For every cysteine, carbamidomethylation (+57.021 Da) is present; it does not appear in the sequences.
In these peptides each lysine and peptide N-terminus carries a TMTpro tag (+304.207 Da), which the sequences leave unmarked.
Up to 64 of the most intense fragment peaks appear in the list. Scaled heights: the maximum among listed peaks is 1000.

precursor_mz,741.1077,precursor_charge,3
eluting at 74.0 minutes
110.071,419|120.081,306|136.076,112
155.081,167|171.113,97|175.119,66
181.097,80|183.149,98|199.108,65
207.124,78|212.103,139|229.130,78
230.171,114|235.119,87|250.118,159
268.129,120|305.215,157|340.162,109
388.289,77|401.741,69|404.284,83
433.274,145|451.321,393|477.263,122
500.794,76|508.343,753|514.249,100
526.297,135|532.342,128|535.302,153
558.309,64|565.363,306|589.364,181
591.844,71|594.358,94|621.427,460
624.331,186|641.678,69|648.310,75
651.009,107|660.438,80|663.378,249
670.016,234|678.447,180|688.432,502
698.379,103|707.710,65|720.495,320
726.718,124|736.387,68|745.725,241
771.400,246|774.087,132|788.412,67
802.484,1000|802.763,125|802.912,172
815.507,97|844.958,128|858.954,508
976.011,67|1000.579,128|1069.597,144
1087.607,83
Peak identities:
m/z 451.32: y(1) +K
m/z 508.34: y(2) +G
m/z 621.43: y(3) +I
m/z 720.50: y(4) +V
m/z 433.27: b(1) +Q
m/z 532.34: b(2) +V
m/z 589.36: b(3) +G
m/z 688.43: b(4) +V
m/z 1000.58: b(7) +NPT
m/z 1087.61: b(8) +S
m/z 1069.60: b(8)-H2O
m/z 660.44: a(4)
m/z 514.25: internal PTSID
m/z 305.22: cleaved tag
Hits:
1) QVGVNPTSIDSVVIGK | 99%
Calculated monoisotopic mass: 2220.2975 Da
Precursor error: +1.7 ppm
Backbone bonds with an ion: 10 of 15
Observed mass: 2220.301 Da
Order taken from the database: N5-T7, I9-V12

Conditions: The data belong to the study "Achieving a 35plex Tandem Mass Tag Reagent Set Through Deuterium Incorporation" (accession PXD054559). The analysed material came from Homo sapiens. Conditions of this sample: material: cells. Proteins were subjected to digestion with trypsin. The technique used to fragment the peptides was HCD.